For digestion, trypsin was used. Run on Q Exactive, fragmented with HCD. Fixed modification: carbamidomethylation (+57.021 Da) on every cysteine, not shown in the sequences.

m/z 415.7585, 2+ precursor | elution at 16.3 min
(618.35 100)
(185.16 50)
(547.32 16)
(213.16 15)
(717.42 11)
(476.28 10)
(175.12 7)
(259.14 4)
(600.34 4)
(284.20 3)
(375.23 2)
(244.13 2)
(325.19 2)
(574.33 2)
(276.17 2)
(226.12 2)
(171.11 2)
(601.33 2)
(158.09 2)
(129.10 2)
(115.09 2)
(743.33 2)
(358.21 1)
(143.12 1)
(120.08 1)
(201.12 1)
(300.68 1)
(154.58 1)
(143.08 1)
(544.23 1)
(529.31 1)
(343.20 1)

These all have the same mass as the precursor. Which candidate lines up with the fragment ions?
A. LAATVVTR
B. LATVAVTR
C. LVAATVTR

LVAATVTR, labeled C. Matching the b and y ions to the spectrum gives 4 for A, 4 for B and 9 for C.

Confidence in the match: 99%
Fragment ions:
175.12	y1
276.17	y2
375.23	y3
476.28	y4
547.32	y5
618.35	y6
717.42	y7
213.16	b2
284.20	b3
158.09	y1-NH3
259.14	y2-NH3
358.21	y3-NH3
529.31	y5-H2O
600.34	y6-H2O
601.33	y6-NH3
300.68	y6-H2O 2+
185.16	a2
115.09	int AA-CO
143.08	int AA
143.12	int VA-CO
171.11	int VA
201.12	int TV
226.12	int AAT-H2O
244.13	int AAT
343.20	int VAAT